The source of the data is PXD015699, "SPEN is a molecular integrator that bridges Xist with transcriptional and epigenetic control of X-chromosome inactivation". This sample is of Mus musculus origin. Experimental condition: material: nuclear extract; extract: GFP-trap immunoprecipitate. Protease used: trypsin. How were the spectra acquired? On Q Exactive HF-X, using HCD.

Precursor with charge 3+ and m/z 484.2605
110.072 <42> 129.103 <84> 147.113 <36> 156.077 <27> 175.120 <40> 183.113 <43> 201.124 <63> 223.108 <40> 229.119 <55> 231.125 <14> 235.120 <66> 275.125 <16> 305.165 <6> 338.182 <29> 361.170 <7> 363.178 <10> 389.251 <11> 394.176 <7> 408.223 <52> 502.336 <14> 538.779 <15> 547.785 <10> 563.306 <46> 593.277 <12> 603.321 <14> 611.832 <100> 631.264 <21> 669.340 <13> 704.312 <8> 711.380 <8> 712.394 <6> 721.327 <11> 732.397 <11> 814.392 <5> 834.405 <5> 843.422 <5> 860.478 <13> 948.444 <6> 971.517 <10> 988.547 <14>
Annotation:
147.113: y_1
389.251: y_3
502.336: y_4
732.397: y_6
860.478: y_7
988.547: y_8
563.306: y_9^2
611.832: y_10^2
408.223: y_10^3
669.340: y_11^2
229.119: b_2
834.405: b_7
129.103: y_1-H2O
971.517: y_8-NH3
603.321: y_10-NH3^2
201.124: a_2
235.120: int PH
363.178: int PHQ
721.327: int PHQKDD
110.072: immonium H
Rank 1: LDPHQKDDINKK, 0.99
Calculated mass: 1449.7576 Da
Precursor error: +1.4 ppm
Share of listed intensity explained: 67%
From protein: DnaJ homolog subfamily C member 2 (Dnajc2, P54103)
Observed mass: 1449.760 Da